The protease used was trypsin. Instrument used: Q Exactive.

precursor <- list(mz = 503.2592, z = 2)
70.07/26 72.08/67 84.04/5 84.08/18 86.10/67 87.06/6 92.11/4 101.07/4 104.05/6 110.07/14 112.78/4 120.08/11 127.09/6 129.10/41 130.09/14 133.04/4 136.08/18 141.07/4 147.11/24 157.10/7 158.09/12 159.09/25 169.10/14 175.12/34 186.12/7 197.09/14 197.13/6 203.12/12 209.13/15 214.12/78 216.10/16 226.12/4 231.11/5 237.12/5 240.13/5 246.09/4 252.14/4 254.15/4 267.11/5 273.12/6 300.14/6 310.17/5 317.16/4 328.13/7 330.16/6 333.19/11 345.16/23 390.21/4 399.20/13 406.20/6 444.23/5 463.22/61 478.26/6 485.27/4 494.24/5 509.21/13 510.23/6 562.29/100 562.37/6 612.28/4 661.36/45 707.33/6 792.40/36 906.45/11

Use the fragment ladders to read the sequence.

The precursor ion at m/z 503.2592 carries charge 2+, so its neutral mass is 1004.504 Da.

From the C-terminus, the y series, with water plus one proton (19.018) as its origin:
y1 175.12: +156.10 = R
y 406.20: +231.08 = tentatively A + C(+57.02), order unknown
y 463.22: +57.02 = G
y 562.29: +99.07 = V
y 661.36: +99.07 = V
y 792.40: +131.04 = M
y 906.45: +114.05 = N
Gap from the last y ion to MH+: 99.06 = V

Series: b; read from: N-terminus; start: a proton (1.007):
b2 214.12: +213.11 = tentatively G + R, or N + V, order unknown
b3 345.16: +131.04 = M
b4 444.23: +99.07 = V

The steps fix VNMVVG<gap 231.08>R, where a mass stands for residues that they leave open.

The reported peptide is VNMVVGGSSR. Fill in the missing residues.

GSS weighs 231.086, for the gap of 231.08.
Peptide mass: 1004.507 Da (calculated).

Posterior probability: 0.99
Matched peaks: 562.29 [y6]; 214.12 [b2]; 72.08 [immonium V]; 463.22 [y5]; 661.36 [y7]; 129.10 [VG-CO internal]; 792.40 [y8]; 175.12 [y1]; 345.16 [b3]; 197.09 [b2-NH3]; 203.12 [MV-CO internal]; 158.09 [y1-NH3]; 906.45 [y9]; 186.12 [a2]; 157.10 [VG internal]; 328.13 [b3-NH3]; 104.05 [immonium M]; 406.20 [y4]; 87.06 [immonium N]; 231.11 [MV internal]; 444.23 [b4]; 317.16 [a3]; 246.09 [NM internal]